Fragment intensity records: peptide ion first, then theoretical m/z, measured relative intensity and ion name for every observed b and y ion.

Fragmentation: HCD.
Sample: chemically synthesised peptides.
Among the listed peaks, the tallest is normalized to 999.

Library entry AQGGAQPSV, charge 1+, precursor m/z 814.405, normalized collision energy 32
200.103; 619 = b2+
205.118; 320 = y2+
257.124; 360 = b3+
302.171; 999 = y3+
314.146; 699 = b4+
385.183; 739 = b5+
430.230; 140 = y4+
513.242; 460 = b6+
610.294; 30 = b7+
615.310; 50 = y7+
697.326; 40 = b8+

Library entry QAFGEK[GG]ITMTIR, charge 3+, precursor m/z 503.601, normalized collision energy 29
175.119; 80 = y1+
200.103; 60 = b2+
288.203; 40 = y2+
311.173; 30 = y5++
347.171; 20 = b3+
388.190; 10 = b6++
389.251; 270 = y3+
488.784; 40 = y7++
520.291; 410 = y4+
533.235; 50 = b5+
553.305; 20 = y8++
581.816; 30 = y9++
621.339; 999 = y5+
655.350; 70 = y10++
734.423; 250 = y6+
775.373; 30 = b6+
976.561; 20 = y7+

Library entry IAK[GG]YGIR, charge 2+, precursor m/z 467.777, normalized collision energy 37
175.119; 240 = y1+
185.128; 100 = b2+
288.203; 40 = y2+
345.224; 290 = y3+
375.716; 40 = y5++
411.235; 20 = y6++
427.266; 100 = b3+
508.288; 779 = y4+
647.351; 10 = b5+
750.426; 549 = y5+
821.463; 999 = y6+

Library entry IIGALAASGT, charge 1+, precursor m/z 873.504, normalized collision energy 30
177.087; 20 = y2+
227.175; 143 = b2+
264.119; 61 = y3+
284.197; 275 = b3+
335.156; 51 = y4+
355.234; 999 = b4+
406.193; 71 = y5+
468.318; 163 = b5+
519.277; 61 = y6+
539.355; 306 = b6+
610.392; 133 = b7+
647.336; 31 = y8+
697.424; 31 = b8+
754.446; 20 = b9+

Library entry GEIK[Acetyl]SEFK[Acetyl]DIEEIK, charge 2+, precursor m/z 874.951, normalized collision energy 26
147.113; 170 = y1+
187.071; 150 = b2+
260.197; 170 = y2+
300.155; 220 = b3+
389.239; 140 = y3+
470.261; 310 = b4+
518.282; 250 = y4+
557.293; 90 = b5+
631.366; 140 = y5+
640.324; 10 = y10++
686.336; 60 = b6+
725.377; 320 = y11++
746.393; 300 = y6+
781.919; 180 = y12++
833.404; 50 = b7+
916.499; 240 = y7+
1003.509; 50 = b8+
1063.567; 370 = y8+
1118.536; 30 = b9+
1192.610; 300 = y9+
1231.620; 30 = b10+
1279.642; 999 = y10+
1360.663; 20 = b11+
1449.747; 170 = y11+
1489.706; 20 = b12+
1562.831; 20 = y12+